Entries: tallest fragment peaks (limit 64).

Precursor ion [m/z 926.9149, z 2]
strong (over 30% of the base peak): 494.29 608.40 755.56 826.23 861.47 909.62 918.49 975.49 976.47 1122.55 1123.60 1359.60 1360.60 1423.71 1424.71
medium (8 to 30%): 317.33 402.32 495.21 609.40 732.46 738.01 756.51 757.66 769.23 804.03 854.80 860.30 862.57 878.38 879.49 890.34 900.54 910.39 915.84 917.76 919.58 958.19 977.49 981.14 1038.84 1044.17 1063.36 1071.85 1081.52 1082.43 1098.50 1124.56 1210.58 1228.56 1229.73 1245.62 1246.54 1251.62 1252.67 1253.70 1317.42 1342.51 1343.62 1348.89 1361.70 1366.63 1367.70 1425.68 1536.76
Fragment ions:
m/z 494.29: y4
m/z 608.40: y5
m/z 755.56: y6
m/z 975.49: y8
m/z 1122.55: y9
m/z 1251.62: y10
m/z 1366.63: y11
m/z 1423.71: y12
m/z 1536.76: y13
m/z 826.23: y14^2+
m/z 861.47: y15^2+
m/z 317.33: b3
m/z 878.38: b8
m/z 1098.50: b10
m/z 1245.62: b11
m/z 1359.60: b12
m/z 900.54: y7-18
m/z 1081.52: b10-17
m/z 1228.56: b11-17
m/z 1342.51: b12-17
m/z 402.32: a4
m/z 495.21: y4 M+1
m/z 756.51: y6 M+1
m/z 1246.54: b11 M+1
m/z 1252.67: y10 M+1
m/z 1343.62: b12-17 M+1
m/z 1424.71: y12 M+1
Proposed sequence: MANLGDEFGYFNPYSK 99%
Molecular formula: C85H117N19O26S
Cleavages seen: 11 of 15
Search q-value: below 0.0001
Residues whose order the peaks leave open: G9-Y10, P13-K16

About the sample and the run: Species listed for the study: Bathymodiolus thermophilus and Bathymodiolus azoricus. Sample details: material: gill tissue. The proteins underwent trypsin digestion. Low-resolution MS/MS; allow 0.5 m/z on fragment masses.